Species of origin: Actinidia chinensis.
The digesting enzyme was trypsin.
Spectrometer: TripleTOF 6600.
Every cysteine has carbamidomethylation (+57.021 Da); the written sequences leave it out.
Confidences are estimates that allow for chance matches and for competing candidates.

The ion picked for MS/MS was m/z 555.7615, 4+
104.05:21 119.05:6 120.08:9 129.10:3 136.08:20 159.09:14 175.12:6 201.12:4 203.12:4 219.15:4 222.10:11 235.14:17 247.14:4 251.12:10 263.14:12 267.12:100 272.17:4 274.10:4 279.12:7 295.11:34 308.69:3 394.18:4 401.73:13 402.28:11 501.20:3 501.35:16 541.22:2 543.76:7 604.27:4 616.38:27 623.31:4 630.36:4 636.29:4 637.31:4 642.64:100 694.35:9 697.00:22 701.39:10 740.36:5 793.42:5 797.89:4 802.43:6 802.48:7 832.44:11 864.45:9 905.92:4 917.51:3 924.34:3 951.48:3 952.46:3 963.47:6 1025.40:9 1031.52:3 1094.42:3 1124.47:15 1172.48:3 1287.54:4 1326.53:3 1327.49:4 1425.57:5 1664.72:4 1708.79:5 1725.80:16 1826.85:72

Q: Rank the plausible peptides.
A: MYVTMDRYENDWDVVKR - 99%

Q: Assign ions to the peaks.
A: 642.64: y15 3+ | 267.12: a2 | 1826.85: y14 | 295.11: b2 | 616.38: y5 | 697.00: y16 3+ | 104.05: immonium M | 136.08: immonium Y | 235.14: int YV-CO | 501.35: y4 | 1725.80: y13 | 159.09: immonium W | 401.73: y6 2+ | 263.14: int YV | 402.28: y3 | 175.12: y1 | 963.47: y15 2+ | 740.36: y11 2+ | 1708.79: y13-NH3 | 201.12: int VT | 394.18: b3 | 797.89: y12 2+ | 308.69: y5 2+ | 1031.52: y8 | 1172.48: b9-NH3

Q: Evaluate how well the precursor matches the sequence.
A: We calculate m/z 555.7608, so the error is +1.3 ppm.

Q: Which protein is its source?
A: phosphoglycerate mutase (2,3-diphosphoglycerate-independent) (CEY00_Acc19094, A0A2R6QCJ5), residues 207 to 223 (not unique: other genes encoding it, 2).

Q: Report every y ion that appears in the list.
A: y1, y3, y4, y5, y6, y8, y11, y12, y13, y14, y15 and y16.

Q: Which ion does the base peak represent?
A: m/z 642.64, ion y15 3+, the last 15 residues (VTMDRYENDWDVVKR), charge 3+.